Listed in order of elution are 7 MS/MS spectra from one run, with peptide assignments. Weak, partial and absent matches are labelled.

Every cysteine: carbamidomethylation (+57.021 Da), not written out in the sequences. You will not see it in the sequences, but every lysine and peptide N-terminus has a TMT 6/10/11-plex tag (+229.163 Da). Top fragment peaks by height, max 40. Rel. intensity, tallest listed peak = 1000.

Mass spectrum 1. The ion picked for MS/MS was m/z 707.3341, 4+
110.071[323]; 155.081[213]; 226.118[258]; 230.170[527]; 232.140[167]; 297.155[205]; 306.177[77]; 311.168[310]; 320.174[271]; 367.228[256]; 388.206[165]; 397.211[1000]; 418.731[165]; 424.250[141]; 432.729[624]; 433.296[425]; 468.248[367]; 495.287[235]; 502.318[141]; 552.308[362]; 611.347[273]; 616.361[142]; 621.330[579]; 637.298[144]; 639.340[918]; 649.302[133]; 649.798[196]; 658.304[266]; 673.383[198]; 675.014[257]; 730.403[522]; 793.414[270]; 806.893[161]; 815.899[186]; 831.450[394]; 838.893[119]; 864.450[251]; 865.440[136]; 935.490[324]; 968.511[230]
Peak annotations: 110.071 immonium H; 155.081 int. PG; 226.118 int. PGA; 230.170 whole tag; 297.155 int. PGAA; 311.168 b5-H2O^2; 320.174 b5^2; 367.228 b1; 388.206 b7-H2O^2; 397.211 b7^2; 424.250 b2; 432.729 b8^2; 433.296 y2; 468.248 b9^2; 495.287 b3; 502.318 y3-H3PO4; 552.308 b4; 611.347 a5; 616.361 y5-H3PO4; 621.330 b5-H2O; 639.340 b5; 673.383 y6-H3PO4; 730.403 y7-H3PO4; 793.414 b7; 831.450 y8-H3PO4; 864.450 b8; 935.490 b9; 968.511 y9-H3PO4
Best match: HGAGSPGAAVEM[+15.9949]GHQQHTGGGGS[+79.9663]GK
Estimated probability: 99%
From protein: ABC transporter domain-containing protein (CHLRE_14g618400v5, A0A2K3CXR7); Protein positions: 651-675; Taxon: Chlamydomonas reinhardtii; Residues the ladder does not order: P6-G7, V10-S23, G24-K25

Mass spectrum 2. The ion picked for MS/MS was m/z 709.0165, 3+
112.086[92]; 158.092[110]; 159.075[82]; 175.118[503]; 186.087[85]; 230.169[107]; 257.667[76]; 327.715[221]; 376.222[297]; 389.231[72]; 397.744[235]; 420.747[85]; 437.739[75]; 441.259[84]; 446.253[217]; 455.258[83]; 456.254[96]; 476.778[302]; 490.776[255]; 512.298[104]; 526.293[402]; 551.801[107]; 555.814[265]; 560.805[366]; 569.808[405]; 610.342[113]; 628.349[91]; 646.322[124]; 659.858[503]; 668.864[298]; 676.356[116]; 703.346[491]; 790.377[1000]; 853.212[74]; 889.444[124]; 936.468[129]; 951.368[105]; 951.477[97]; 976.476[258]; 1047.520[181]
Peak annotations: 112.086 immonium R-NH3; 158.092 y1-NH3; 159.075 int. AS; 175.118 y1; 186.087 int. GQ; 230.169 whole tag; 257.667 b2^2; 376.222 b5-H3PO4^2; 455.258 b7-H3PO4^2; 490.776 b8-H3PO4^2; 526.293 b9-H3PO4^2; 569.808 b10-H3PO4^2; 646.322 y7; 676.356 prec-H3PO4^3; 703.346 y8; 790.377 y9; 889.444 y10; 976.476 y11; 1047.520 y12
Best match: QRPAS[+79.9663]ASAASVSGGGATGQR
Estimated probability: 80%
Next best: QRPASAS[+79.9663]AASVSGGGATGQR, 20%
From protein: Uncharacterized protein (CHLRE_10g443150v5, A0A2K3DAM9); Protein positions: 66-85; Taxon: Chlamydomonas reinhardtii

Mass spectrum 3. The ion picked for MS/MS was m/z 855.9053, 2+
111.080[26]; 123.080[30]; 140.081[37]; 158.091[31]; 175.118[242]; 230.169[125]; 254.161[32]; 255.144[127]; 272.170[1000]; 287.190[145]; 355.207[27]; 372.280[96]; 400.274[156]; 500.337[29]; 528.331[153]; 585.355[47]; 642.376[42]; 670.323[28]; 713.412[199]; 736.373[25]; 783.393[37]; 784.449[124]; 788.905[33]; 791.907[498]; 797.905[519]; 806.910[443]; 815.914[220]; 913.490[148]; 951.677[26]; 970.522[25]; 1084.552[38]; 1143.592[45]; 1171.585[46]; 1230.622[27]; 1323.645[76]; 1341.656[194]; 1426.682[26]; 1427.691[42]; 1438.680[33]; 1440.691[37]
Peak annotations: 158.091 y1-NH3; 175.118 y1; 230.169 whole tag; 254.161 y2-H2O; 255.144 y2-NH3; 272.170 y2; 287.190 b1; 355.207 y3-H3PO4; 372.280 a2; 400.274 b2; 500.337 a3; 528.331 b3; 585.355 b4; 642.376 b5; 713.412 b6; 784.449 b7; 806.910 prec-H3PO4^2; 913.490 b8; 1084.552 b11; 1143.592 a12; 1171.585 b12; 1341.656 b14-H3PO4
Best match: GLQGGAAEGGGSST[+79.9663]PR
Estimated probability: 98%
From protein: Uncharacterized protein (CHLRE_02g147350v5, A0A2K3E3M4); Protein positions: 224-239; Taxon: Chlamydomonas reinhardtii; Residues the ladder does not order: S13-T14

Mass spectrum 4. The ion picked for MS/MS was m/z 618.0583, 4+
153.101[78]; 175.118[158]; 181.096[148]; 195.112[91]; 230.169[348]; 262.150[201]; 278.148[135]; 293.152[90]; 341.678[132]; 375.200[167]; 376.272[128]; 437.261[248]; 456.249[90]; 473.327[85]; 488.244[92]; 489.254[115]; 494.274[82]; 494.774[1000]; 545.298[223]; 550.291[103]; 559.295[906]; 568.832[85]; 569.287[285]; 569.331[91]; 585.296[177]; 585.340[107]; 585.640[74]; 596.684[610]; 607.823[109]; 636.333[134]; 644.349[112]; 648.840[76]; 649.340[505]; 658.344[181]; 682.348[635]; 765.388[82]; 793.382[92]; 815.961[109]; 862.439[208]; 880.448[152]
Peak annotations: 175.118 y1; 195.112 int. PP; 230.169 whole tag; 262.150 y2; 293.152 y5^2; 341.678 y6^2; 437.261 b5^2; 488.244 y4; 489.254 y9^2; 494.774 b6^2; 550.291 b7-H2O^2; 559.295 b7^2; 585.296 y5; 607.823 b8^2; 649.340 b9-H3PO4^2; 682.348 y6; 765.388 y7-H2O; 862.439 y8-H2O; 880.448 y8
Best match: GKGGDDEPT[+79.9663]PPPTPPPESR
Estimated probability: 90%
Next best: GKGGDDEPTPPPT[+79.9663]PPPESR, 5%
From protein: PF6 protein (CHLRE_10g434400v5, Q9ATK5); Protein positions: 1247-1265; Taxon: Chlamydomonas reinhardtii; Residues the ladder does not order: G1-D5, T9-P10, P12-T13, P16-E17

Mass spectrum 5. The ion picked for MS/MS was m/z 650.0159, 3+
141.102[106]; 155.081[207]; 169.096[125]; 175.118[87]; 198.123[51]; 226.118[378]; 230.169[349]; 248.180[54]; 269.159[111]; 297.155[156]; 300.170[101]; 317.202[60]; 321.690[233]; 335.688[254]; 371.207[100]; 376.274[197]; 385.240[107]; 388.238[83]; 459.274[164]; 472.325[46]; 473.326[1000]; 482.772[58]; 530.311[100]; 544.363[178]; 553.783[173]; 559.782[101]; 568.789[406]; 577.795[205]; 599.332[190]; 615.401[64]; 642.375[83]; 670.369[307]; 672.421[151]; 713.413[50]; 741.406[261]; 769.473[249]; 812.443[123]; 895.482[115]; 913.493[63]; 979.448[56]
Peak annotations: 141.102 int. PA-CO; 155.081 int. PG; 169.096 int. PA; 226.118 int. APG; 230.169 whole tag; 297.155 int. APGA; 317.202 b1; 376.274 y1; 385.240 y6^2; 388.238 b2; 459.274 b3; 473.326 y2; 530.311 b4; 544.363 y3; 599.332 b5-H3PO4; 615.401 y4; 670.369 b6-H3PO4; 672.421 y5; 741.406 b7-H3PO4; 769.473 y6; 812.443 b8-H3PO4; 913.493 b9-H3PO4
Best match: SAAAS[+79.9663]AAATPAPGAAPK
Estimated probability: 99%
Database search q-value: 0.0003; From protein: Uncharacterized protein (CHLRE_01g029350v5, A0A2K3E6N2); Protein positions: 588-604; Taxon: Chlamydomonas reinhardtii; Residues the ladder does not order: S5-A11

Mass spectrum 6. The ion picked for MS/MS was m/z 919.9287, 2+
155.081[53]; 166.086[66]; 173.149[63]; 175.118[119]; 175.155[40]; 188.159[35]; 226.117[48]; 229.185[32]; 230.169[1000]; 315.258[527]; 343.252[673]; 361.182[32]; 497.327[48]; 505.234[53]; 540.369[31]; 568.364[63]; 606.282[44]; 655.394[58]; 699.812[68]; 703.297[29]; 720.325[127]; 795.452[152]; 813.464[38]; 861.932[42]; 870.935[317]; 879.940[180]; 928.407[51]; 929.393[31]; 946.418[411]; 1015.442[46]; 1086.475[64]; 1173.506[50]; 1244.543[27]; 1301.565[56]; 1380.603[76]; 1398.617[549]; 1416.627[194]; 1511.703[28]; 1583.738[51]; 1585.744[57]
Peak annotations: 155.081 int. PG; 175.118 y1; 226.117 int. PGA; 230.169 whole tag; 315.258 a1; 343.252 b1; 361.182 y3; 497.327 b3; 505.234 y5; 540.369 a4; 568.364 b4; 606.282 y6; 655.394 b5; 699.812 y15-H3PO4^2; 703.297 y7-NH3; 720.325 y7; 795.452 b7-H3PO4; 870.935 prec-H3PO4^2; 928.407 y9-H2O; 929.393 y9-NH3; 946.418 y9; 1015.442 y10-H3PO4; 1086.475 y11-H3PO4; 1173.506 y12-H3PO4; 1244.543 y13-H3PO4; 1301.565 y14-H3PO4; 1398.617 y15-H3PO4
Best match: LPGASAS[+79.9663]PENTGSGER
Estimated probability: 99%
From protein: Nephrocystin 3-like N-terminal domain-containing protein (CHLRE_12g512750v5, A0A2K3D2H6); Protein positions: 802-817; Taxon: Chlamydomonas reinhardtii; Residues the ladder does not order: P2-G3, A6-S7, P8-E9, G12-S13, G14-E15

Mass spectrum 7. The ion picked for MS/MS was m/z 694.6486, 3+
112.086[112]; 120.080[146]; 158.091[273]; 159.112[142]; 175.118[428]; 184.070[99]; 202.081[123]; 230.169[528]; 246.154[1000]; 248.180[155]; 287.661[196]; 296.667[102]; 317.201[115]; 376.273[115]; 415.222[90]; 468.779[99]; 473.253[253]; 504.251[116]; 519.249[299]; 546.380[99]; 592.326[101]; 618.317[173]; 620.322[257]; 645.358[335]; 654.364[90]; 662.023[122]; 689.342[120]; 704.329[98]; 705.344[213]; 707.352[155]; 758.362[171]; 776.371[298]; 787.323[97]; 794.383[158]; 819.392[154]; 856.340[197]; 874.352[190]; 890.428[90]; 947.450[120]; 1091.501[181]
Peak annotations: 112.086 immonium R-NH3; 120.080 immonium F; 158.091 y1-NH3; 175.118 y1; 184.070 int. NS-H2O; 202.081 int. NS; 230.169 whole tag; 246.154 y2; 317.201 b1; 473.253 b3-H3PO4; 519.249 y5; 618.317 y6; 620.322 b4-H3PO4; 705.344 y7; 707.352 b5-H3PO4; 787.323 b5-H2O; 794.383 b6-H3PO4; 819.392 y8; 874.352 b6-H2O; 890.428 y9; 947.450 y10; 1091.501 y12
Best match: SSS[+79.9663]FSSVGSGANSVASDAR
Estimated probability: 50%
Next best: SS[+79.9663]SFSSVGSGANSVASDAR, 45%
From protein: PAS domain-containing protein (CHLRE_17g708000v5, A0A2K3CPE2); Protein positions: 8-26; Taxon: Chlamydomonas reinhardtii

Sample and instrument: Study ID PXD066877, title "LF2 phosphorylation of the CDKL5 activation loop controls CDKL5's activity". Source species: Chlamydomonas reinhardtii. The study asks how the kinase CDKL5 (LF5) is activated by LF2 and how its loss changes cilia in Chlamydomonas. Purified flagella from wild type and lf5 mutant cells, along with CDKL5 mutant and rescued strains, were compared by TMT-labelled proteomics and phosphoproteomics. Each run holds a TMT mix of several strains. The sample: method: TMT 6-plex, Q Exactive Plus. The proteins underwent trypsin digestion. Tandem mass spectra were obtained by HCD.